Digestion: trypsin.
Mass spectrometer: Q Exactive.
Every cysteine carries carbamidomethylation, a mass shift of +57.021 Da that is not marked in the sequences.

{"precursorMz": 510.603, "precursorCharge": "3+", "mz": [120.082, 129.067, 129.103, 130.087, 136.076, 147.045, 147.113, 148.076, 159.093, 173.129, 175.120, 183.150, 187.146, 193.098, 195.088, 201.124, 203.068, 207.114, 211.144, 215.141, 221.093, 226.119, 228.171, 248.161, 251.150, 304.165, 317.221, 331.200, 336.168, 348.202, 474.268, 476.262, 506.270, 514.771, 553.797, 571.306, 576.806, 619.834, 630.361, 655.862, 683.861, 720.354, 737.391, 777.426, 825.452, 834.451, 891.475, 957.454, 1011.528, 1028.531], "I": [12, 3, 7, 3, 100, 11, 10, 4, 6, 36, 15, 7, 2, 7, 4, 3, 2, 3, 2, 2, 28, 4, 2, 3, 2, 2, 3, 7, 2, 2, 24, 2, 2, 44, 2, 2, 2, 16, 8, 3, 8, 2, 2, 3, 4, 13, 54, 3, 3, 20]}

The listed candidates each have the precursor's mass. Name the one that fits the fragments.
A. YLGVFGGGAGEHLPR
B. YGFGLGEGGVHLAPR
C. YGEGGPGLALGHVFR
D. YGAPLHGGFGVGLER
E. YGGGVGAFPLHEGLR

D
b and y ion matches: 2 for A, 3 for B, 3 for C, 14 for D and 4 for E.

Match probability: 99%
Matched peaks: y1 +R (175.12), y2 +E (304.17), y4 +GL (474.27), y6 +GV (630.36), y7 +F (777.43), y8 +G (834.45), y9 +G (891.48), y10 +H (1028.53), y10 2+ (514.77), y11 2+ +L (571.31), y12 2+ +P (619.83), y14 2+ +GA (683.86), b2 +YG (221.09), b10 (957.45), a2 (193.10), internal-GA (129.07), internal-PL-CO (183.15), internal-HG (195.09), internal-PL (211.14), internal-GAP (226.12), internal-LH (251.15), internal-PLH (348.20), Imm-F (120.08), Imm-Y (136.08)